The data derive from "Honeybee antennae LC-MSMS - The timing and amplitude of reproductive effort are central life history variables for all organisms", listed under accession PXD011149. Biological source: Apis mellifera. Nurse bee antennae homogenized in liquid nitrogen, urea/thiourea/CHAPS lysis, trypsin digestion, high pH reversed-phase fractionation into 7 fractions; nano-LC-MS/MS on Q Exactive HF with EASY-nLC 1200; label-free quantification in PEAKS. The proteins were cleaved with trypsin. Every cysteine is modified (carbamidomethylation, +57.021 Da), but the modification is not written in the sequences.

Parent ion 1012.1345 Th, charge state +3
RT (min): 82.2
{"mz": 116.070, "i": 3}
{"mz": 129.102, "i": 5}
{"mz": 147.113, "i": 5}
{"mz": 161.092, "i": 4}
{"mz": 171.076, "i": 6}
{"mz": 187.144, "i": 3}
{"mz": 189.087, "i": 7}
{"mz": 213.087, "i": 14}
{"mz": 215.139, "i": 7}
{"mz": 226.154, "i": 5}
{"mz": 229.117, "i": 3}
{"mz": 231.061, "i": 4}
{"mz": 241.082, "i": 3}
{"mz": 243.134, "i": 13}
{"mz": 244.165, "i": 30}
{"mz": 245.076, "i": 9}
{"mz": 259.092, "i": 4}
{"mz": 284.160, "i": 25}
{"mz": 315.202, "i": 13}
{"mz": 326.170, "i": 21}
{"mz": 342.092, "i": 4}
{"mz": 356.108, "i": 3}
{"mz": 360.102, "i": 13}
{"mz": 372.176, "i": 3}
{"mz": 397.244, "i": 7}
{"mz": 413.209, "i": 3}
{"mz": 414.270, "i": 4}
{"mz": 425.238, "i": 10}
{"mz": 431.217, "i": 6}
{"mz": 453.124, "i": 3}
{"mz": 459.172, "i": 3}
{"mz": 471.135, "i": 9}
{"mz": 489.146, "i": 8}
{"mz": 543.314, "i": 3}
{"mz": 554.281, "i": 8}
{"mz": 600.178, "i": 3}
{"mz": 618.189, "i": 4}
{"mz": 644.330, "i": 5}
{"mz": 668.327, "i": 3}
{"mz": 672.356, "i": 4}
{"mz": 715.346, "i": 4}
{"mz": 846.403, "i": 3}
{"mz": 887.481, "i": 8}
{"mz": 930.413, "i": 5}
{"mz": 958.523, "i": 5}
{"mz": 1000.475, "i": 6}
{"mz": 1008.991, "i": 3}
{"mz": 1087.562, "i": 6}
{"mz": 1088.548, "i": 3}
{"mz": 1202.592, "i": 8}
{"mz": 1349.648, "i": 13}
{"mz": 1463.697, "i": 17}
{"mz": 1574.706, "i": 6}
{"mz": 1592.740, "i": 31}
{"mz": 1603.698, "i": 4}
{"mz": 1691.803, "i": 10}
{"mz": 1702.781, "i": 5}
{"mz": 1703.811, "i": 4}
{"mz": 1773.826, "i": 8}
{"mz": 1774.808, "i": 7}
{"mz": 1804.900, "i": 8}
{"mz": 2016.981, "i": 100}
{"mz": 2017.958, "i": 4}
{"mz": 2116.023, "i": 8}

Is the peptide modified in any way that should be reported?
No reportable modification.

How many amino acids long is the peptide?
27 residues.

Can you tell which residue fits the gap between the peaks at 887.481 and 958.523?
The gap equals 71.042 and corresponds to alanine (A), which has a residue mass of 71.037.

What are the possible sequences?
{"STLEEDDEVPDLVENFDEASKEEVAPK": "almost certain, 99%"}

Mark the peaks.
y1-H2O = 129.102, y1 = 147.113, a2 = 161.092, b2-H2O = 171.076, int. TL-CO = 187.144, b2 = 189.087, int. PD = 213.087, int. TL = 215.139, y2-H2O = 226.154, int. EV = 229.117, int. DD = 231.061, int. EE-H2O = 241.082, int. LE = 243.134, y2 = 244.165, int. ED = 245.076, int. EE = 259.092, b3-H2O = 284.160, y3 = 315.202, int. EVP = 326.170, int. EDD-H2O = 342.092, int. EDD = 360.102, int. LEE = 372.176, y4-NH3 = 397.244, y4 = 414.270, int. VPDL = 425.238, b4 = 431.217, int. DDEV = 459.172, int. EEDD = 489.146, y5 = 543.314, int. PDLVE = 554.281, int. PDLVEN = 668.327, y6 = 672.356, y15 2+ = 846.403, y8 = 887.481, y9 = 958.523, y18-NH3 2+ = 1000.475, y18 2+ = 1008.991, y10 = 1087.562, y11 = 1202.592, y12 = 1349.648, y13 = 1463.697, y14 = 1592.740, y15 = 1691.803, y16 = 1804.900, y18 = 2016.981, y19 = 2116.023

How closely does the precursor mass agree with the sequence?
From the calculated m/z, 1012.1348, an error of -0.3 ppm follows.

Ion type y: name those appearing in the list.
y1, y2, y3, y4, y5, y6, y8, y9, y10, y11, y12, y13, y14, y15, y16, y18 and y19.

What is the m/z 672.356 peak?
Assignment for m/z 672.356: y6, i.e. the last 6 residues (EEVAPK), charge 1+.